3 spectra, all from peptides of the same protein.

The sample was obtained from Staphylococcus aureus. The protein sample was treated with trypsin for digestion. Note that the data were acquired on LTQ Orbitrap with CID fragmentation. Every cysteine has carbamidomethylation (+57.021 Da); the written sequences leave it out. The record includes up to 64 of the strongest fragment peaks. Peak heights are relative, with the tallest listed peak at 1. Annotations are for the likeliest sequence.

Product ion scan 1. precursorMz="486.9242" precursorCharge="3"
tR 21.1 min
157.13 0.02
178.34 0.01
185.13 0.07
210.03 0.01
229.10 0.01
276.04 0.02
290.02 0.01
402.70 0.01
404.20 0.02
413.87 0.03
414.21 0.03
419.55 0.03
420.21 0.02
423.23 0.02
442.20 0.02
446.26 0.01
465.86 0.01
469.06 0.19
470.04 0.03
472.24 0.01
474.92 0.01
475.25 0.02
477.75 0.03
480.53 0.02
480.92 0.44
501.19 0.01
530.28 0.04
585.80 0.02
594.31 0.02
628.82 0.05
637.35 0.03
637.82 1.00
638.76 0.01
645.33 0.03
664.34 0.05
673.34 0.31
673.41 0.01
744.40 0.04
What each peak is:
a2+	157.13
b2+	185.13
b8-H2O++	402.70
y3+	423.23
precursor-H2O+++	480.92
y9++	530.28
y10-NH3++	585.80
y11-H2O++	628.82
y5+	637.35
y11++	637.82
y12-H2O++	664.34
y12++	673.34
What it could be:
1. IASQGHEVTIFEK, confident

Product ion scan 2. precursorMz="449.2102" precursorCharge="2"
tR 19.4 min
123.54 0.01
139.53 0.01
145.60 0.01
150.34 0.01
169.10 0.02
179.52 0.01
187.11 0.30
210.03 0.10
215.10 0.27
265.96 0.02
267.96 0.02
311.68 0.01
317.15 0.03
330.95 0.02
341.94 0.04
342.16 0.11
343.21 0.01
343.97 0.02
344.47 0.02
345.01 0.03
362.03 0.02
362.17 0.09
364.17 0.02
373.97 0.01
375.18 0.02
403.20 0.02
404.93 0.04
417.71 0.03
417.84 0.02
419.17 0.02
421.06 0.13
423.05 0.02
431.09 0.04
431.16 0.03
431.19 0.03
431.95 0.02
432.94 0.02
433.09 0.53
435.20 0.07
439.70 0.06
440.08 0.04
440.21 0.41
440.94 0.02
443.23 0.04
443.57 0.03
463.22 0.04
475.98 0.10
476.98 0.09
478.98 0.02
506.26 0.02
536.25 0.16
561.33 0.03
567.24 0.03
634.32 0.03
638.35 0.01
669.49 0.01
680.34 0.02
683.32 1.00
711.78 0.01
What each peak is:
a2+	187.11
b2+	215.10
y6++	342.16
b3+	362.17
y3+	364.17
y4+	435.20
precursor-H2O++	440.21
b4+	463.22
y5+	536.25
y6+	683.32
What it could be:
1. DVFTACGK, confident

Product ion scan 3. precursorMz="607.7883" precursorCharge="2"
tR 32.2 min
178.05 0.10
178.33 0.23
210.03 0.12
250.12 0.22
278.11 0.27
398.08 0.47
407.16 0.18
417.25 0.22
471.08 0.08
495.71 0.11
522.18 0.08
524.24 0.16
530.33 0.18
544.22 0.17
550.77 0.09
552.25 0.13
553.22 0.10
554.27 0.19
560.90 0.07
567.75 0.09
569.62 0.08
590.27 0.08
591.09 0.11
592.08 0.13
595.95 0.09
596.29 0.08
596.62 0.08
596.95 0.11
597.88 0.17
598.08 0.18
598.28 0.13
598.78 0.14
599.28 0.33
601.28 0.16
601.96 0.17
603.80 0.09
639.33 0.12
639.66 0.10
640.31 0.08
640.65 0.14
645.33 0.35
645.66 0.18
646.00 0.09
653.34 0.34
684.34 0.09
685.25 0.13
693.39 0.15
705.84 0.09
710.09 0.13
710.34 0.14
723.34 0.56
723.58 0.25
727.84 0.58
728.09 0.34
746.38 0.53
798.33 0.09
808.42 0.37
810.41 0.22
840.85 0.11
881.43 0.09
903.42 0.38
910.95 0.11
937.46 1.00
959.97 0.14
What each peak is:
a2+	250.12
b2+	278.11
b3+	407.16
y3+	417.25
b4+	522.18
y4+	530.33
y8++	550.77
precursor-H2O++	598.78
precursor-NH3++	599.28
b5+	685.25
y5+	693.39
b6+	798.33
y6+	808.42
y7+	937.46
What it could be:
1. NYEDYIELR, confident

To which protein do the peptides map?
4,4'-diapophytoene desaturase (4,4'-diaponeurosporene-forming) (crtN, Q99R76).

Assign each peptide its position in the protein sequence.
IASQGHEVTIFEK (19-31), DVFTACGK (64-71), NYEDYIELR (72-80).

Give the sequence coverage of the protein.
Residues covered: 30; residues in the protein: 502; coverage: 6%.